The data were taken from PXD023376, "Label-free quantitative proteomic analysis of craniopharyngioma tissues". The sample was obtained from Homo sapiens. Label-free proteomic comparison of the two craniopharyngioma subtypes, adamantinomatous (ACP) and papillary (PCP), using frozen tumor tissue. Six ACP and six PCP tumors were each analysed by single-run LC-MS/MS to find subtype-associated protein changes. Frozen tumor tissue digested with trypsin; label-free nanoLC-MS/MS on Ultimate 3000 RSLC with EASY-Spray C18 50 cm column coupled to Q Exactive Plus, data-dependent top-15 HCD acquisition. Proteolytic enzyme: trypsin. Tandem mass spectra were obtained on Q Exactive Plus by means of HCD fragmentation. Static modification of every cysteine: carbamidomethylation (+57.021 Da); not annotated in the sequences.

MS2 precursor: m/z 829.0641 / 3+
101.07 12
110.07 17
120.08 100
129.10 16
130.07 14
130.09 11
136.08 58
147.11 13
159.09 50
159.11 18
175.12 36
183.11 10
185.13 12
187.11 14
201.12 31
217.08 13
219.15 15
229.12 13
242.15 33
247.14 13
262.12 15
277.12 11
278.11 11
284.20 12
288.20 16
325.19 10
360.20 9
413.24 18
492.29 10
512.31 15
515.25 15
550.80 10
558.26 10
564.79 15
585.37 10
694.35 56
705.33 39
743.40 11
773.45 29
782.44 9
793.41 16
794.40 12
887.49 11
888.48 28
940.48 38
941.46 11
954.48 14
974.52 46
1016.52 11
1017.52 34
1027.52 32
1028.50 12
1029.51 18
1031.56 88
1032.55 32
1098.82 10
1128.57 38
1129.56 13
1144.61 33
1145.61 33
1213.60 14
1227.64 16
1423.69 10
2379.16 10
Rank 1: SEPTYNQPVQQWSFVSDFAVR (90%)
Formula: C113H161N29O35 | Monoisotopic mass: 2484.1710 Da | Mass error: -0.2 ppm | Explained intensity: 32% | Cleavages seen: 9 of 20 | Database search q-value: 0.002 | Source protein: FRAS1-related extracellular matrix protein 2 (FREM2, Q5SZK8) | Protein's organism: Homo sapiens | Order not fixed by the main ion series: S1-E2, P3-Y5, N6-Q11, S16-D17, F18-V20
Peak annotations: 101.07 imm(Q), 120.08 imm(F), 136.08 imm(Y), 159.09 imm(W), 175.12 y1, 217.08 b2, 325.19 internal QPV, 492.29 y4, 694.35 y6, 793.41 y7, 940.48 y8, 954.48 y16^2, 1027.52 y9, 1213.60 y10